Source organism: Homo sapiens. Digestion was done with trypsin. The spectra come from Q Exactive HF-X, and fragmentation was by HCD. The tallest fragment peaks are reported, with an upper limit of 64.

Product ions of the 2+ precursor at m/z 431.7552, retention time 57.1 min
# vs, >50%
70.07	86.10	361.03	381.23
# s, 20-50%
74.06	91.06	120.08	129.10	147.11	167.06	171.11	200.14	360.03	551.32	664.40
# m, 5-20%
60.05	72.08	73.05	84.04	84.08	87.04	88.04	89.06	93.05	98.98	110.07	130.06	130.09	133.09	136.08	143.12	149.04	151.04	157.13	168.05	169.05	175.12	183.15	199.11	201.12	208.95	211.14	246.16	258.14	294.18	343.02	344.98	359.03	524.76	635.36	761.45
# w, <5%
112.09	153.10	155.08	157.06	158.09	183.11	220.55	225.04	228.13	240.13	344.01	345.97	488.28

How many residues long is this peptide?
Length: 8 residues.

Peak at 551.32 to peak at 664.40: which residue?
It works out to 113.08, which fits leucine or isoleucine (L/I) (residue mass 113.08).

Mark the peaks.
147.11,y1 +K
294.18,y2 +F
551.32,y5 +GSL
664.40,y6 +L
761.45,y7 +P
381.23,y7 2+
199.11,b2 +TP
129.10,y1-H2O
130.09,y1-NH3
74.06,a1
171.11,a2
240.13,int(LGS-H2O)
258.14,int(LGS)
60.05,immonium S
70.07,immonium P
84.08,immonium K-NH3
86.10,immonium L/I
120.08,immonium F

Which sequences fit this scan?
  TPLGSLFK: 99%

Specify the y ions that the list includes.
y1, y2, y5, y6 and y7.

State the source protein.
Coiled-coil domain-containing protein 138 (CCDC138, Q96M89), residues 76 to 83.

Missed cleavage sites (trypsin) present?
None were missed.

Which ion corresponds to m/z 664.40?
Ion: y6. m/z: 664.40. Corresponds to the last 6 residues (LGSLFK), charge 1+.